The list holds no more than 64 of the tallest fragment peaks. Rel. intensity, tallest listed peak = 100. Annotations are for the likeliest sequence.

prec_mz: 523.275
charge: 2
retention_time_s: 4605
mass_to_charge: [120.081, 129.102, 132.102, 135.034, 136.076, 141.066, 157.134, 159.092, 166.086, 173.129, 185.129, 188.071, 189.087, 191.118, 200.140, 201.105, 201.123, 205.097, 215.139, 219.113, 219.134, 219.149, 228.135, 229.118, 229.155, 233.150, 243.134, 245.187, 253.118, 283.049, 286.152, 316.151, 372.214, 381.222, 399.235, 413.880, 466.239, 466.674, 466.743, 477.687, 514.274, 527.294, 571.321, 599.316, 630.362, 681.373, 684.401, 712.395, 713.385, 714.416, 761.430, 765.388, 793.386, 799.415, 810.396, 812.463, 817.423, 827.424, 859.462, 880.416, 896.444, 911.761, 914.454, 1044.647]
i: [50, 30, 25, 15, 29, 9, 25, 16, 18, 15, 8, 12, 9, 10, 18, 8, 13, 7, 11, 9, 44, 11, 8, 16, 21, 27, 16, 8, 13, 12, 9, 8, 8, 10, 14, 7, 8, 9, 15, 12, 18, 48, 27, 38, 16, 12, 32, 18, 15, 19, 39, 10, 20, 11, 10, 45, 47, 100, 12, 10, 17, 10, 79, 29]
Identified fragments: 132.10: y1+, 219.13: y2+, 286.15: b2+, 399.24: b3+, 527.29: b4+, 713.39: b5+, 827.42: b6+, 914.45: b7+, 201.12: y2-H2O+, 316.15: y3-NH3+, 381.22: b3-H2O+, 810.40: b6-NH3+, 896.44: b7-H2O+, 514.27: prec-H2O++, 159.09: imm W
Possible sequences: {"REIQWNSL": 0.99}
Mods: none
Calculated monoisotopic mass: 1044.5352 Da
Backbone bonds with an ion: 6 of 7
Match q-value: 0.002
Source protein: Nicastrin (NCSTN, Q92542)
Protein's organism: Homo sapiens
Measured neutral mass: 1044.535 Da
Residues the ladder does not order: R1-E2

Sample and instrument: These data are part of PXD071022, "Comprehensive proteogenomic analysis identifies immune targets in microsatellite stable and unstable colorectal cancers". Sample: Homo sapiens. No enzymatic digestion preceded the measurement of these peptides. Spectra were acquired on Orbitrap Ascend.